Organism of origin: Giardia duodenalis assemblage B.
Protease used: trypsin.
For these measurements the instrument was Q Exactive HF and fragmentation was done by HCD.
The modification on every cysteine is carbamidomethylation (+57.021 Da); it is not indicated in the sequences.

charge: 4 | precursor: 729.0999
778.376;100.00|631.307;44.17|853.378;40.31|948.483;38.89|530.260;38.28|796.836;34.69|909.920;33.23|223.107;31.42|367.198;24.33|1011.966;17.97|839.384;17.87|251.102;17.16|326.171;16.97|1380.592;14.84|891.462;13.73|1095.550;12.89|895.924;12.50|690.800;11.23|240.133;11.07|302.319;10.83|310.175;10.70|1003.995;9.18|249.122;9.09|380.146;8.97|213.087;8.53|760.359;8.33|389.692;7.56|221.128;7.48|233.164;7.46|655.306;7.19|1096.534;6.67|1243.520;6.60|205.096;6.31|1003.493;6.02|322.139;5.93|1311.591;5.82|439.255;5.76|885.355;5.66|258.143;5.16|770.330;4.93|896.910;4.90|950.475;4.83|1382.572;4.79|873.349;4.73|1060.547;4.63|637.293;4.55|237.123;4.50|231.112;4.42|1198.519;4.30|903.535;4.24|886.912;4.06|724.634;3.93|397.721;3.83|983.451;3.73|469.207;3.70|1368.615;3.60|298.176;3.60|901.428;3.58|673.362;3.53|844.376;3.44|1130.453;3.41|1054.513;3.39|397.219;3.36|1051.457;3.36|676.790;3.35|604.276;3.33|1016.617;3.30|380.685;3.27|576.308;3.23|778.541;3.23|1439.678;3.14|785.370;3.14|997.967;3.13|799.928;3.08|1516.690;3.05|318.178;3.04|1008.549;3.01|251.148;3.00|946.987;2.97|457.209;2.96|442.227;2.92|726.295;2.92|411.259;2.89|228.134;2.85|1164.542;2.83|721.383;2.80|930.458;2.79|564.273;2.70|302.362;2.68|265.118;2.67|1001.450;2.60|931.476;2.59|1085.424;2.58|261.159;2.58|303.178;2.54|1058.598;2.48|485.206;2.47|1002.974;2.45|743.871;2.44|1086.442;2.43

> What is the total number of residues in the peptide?
The peptide is 24 residues long.

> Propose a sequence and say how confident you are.
  SYEKFDDMNLHPDLLFGIFTYGYK (0.99)

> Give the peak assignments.
y6+ = 778.376 | y5+ = 631.307 | b14++ = 853.378 | y8+ = 948.483 | y4+ = 530.260 | b13++ = 796.836 | b15++ = 909.920 | a2+ = 223.107 | y3+ = 367.198 | b17++ = 1011.966 | b2+ = 251.102 | internal PDL = 326.171 | b11+ = 1380.592 | y7+ = 891.462 | y9+ = 1095.550 | b11++ = 690.800 | internal EK-H2O = 240.133 | y2+ = 310.175 | internal FT = 249.122 | b3+ = 380.146 | internal PD = 213.087 | y6-H2O+ = 760.359 | y6++ = 389.692 | internal FT-CO = 221.128 | internal LF-CO = 233.164 | b5+ = 655.306 | b10+ = 1243.520 | internal FG = 205.096 | internal TYG = 322.139 | internal PDLL = 439.255 | b7+ = 885.355 | internal EK = 258.143 | b6+ = 770.330 | b5-H2O+ = 637.293 | internal TY-CO = 237.123 | internal FT-H2O = 231.112 | b16++ = 983.451 | internal FTYG = 469.207 | b14-H2O++ = 844.376 | b9+ = 1130.453 | y6-H2O++ = 380.685 | internal LFG = 318.178 | internal LH = 251.148 | internal NL = 228.134 | y8-H2O+ = 930.458 | internal TY = 265.118 | internal LF = 261.159 | internal TYGY = 485.206 | b17-H2O++ = 1002.974

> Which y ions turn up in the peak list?
y2, y3, y4, y5, y6, y7, y8 and y9.